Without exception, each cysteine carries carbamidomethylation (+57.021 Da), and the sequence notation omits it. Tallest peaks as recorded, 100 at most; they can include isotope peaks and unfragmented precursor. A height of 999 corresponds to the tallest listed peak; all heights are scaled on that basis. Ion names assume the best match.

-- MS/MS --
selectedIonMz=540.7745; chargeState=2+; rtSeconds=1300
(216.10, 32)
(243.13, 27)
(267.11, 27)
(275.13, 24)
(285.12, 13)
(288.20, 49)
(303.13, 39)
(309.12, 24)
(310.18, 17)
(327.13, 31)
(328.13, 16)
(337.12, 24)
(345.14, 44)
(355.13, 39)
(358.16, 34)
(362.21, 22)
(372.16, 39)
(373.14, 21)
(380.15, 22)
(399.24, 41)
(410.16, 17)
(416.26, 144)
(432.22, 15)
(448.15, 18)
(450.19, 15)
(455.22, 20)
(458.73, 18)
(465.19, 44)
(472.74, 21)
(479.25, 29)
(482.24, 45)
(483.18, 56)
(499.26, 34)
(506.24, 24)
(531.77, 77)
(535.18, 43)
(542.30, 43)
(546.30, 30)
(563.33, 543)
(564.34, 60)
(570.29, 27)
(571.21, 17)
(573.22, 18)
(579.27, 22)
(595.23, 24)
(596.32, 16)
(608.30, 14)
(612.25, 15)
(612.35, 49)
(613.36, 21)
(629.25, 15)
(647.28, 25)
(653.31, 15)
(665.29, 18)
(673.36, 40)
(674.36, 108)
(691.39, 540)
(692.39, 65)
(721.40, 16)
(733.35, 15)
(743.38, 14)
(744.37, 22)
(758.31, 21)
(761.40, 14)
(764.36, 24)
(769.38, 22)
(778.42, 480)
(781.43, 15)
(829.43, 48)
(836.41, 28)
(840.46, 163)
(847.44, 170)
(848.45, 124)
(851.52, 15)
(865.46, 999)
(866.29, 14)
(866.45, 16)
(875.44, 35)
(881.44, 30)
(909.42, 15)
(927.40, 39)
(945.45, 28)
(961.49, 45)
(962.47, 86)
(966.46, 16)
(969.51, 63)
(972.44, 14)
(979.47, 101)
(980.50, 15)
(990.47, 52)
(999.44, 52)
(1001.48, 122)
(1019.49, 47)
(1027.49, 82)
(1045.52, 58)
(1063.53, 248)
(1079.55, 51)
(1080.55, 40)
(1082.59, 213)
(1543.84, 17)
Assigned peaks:
288.20: y2 +LR
416.26: y3 +Q
563.33: y4 +F
691.39: y5 +Q
778.42: y6 +S
865.46: y7 +S
216.10: b2 +TN
303.13: b3 +S
665.29: b6 +SQF
399.24: y3-NH3
546.30: y4-NH3
674.36: y5-NH3
761.40: y6-NH3
847.44: y7-H2O
961.49: y8-H2O
962.47: y8-NH3
373.14: b4-NH3
647.28: b6-H2O
275.13: a3
531.77: parent-H2O²⁺
1080.55: parent
564.34: y4+i
692.39: y5+i
848.45: y7-H2O+i
866.45: y7+i
Leading candidate: TNSSQFQLR
Estimated confidence: 99%
Other contenders: none found
Modifications: none
Elemental formula: C45H73N15O16
Mass error: -1.4 ppm
Cleavages seen: 6 of 8

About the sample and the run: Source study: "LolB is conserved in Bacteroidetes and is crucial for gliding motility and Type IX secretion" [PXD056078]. The biological material was derived from Flavobacterium johnsoniae. The protease here was trypsin. Recorded on timsTOF Pro.